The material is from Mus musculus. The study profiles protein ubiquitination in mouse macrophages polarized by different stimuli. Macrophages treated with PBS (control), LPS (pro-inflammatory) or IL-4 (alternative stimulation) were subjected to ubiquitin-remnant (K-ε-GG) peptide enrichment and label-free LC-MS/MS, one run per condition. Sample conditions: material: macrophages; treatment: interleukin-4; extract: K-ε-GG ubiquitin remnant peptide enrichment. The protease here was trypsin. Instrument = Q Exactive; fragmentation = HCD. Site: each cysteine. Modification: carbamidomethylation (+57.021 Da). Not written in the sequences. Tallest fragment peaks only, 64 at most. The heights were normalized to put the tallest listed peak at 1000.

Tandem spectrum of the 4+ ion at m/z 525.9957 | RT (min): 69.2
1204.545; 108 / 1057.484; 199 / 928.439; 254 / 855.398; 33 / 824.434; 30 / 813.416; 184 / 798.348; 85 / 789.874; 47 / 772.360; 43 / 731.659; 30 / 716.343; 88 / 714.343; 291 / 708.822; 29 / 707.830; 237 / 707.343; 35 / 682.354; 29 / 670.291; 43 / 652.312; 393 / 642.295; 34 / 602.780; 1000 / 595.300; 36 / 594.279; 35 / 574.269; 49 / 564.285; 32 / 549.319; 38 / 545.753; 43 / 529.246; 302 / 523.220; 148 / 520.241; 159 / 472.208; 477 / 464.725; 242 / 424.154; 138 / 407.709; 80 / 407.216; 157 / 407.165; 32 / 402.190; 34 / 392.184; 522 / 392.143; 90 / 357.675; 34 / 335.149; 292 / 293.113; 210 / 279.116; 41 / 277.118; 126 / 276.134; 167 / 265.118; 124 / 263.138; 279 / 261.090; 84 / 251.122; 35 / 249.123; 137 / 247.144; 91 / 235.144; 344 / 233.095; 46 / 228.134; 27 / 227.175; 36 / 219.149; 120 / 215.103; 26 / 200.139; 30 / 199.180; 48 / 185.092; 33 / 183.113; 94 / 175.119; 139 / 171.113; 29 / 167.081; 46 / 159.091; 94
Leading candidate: VYEMFQVFEDVK(gg)HCR
ID confidence: firm, 99%
Calculated mass: 2099.9557 Da; Explained intensity: 90%; Taxon: Mus musculus; Residues the ladder does not order: V1-Y2
Matched peaks:
175.119,y1
335.149,y2
472.208,y3
714.343,y4
357.675,y4++
813.416,y5
407.216,y5++
928.439,y6
464.725,y6++
1057.484,y7
529.246,y7++
1204.545,y8
602.780,y8++
402.190,y8+++
652.312,y9++
716.343,y10++
789.874,y11++
855.398,y12++
263.138,b2
392.184,b3
523.220,b4
670.291,b5
798.348,b6
520.241,y7-H2O++
707.343,y10-H2O++
707.830,y10-NH3++
235.144,a2
642.295,a5
200.139,QV-CO internal
215.103,DV internal
219.149,VF-CO internal
228.134,QV internal
233.095,EM-CO internal
247.144,VF internal
249.123,FE-CO internal
251.122,MF-CO internal
261.090,EM internal
265.118,YE-CO internal
276.134,FQ internal
277.118,FE internal
279.116,MF internal
293.113,YE internal
392.143,FED internal
424.154,YEM internal